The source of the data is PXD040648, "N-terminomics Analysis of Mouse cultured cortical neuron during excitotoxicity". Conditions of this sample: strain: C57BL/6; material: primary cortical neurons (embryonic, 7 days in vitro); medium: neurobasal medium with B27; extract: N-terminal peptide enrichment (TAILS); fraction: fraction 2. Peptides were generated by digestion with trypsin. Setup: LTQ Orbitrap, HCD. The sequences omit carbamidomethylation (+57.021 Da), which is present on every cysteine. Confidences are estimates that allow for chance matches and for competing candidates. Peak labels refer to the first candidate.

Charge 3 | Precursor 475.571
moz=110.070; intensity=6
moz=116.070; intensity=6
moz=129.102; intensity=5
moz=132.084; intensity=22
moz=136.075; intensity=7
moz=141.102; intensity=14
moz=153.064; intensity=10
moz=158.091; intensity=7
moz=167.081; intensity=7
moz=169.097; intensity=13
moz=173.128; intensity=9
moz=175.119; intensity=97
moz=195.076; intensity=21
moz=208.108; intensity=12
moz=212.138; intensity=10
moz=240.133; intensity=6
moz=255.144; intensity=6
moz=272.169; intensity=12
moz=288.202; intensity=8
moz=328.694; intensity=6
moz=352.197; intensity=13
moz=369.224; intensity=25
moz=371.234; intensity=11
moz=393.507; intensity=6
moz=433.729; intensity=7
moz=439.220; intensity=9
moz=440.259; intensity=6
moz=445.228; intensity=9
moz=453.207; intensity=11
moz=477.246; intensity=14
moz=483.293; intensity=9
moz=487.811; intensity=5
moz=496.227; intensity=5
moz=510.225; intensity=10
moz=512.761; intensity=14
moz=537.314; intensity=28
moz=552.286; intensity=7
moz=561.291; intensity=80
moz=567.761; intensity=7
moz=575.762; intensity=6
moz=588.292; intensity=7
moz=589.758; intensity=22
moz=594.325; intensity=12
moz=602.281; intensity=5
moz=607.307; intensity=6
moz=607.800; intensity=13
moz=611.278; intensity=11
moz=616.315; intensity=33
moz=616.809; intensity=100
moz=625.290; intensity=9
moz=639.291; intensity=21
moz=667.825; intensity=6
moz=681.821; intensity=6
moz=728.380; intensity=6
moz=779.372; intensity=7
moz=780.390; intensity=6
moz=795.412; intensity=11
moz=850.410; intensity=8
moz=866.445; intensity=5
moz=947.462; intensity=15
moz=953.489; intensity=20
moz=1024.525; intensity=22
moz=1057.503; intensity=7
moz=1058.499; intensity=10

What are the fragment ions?
175.119  y1 +R
453.207  y3 +YD
639.291  y4 +W
795.412  y5 +K(me2)
866.445  y6 +A
433.729  y6 2+
953.489  y7 +S
477.246  y7 2+
1024.525  y8 +A
512.761  y8 2+
561.291  y9 2+ +P
158.091  y1-NH3
552.286  y9-H2O 2+
616.315  y10-H2O 2+
616.809  y10-NH3 2+
240.133  b2-CH4SO
141.102  int. PA-CO
169.097  int. PA
483.293  int. PASAK(me2)
136.075  imm Y

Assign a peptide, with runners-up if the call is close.
(me2)-M(ox)QPASAK(me2)WYDR (probable)

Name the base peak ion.
m/z 616.809 corresponds to y10-NH3 2+, i.e. the last 10 residues (QPASAKWYDR), charge 2+ after loss of ammonia.

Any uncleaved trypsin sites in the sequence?
It has none.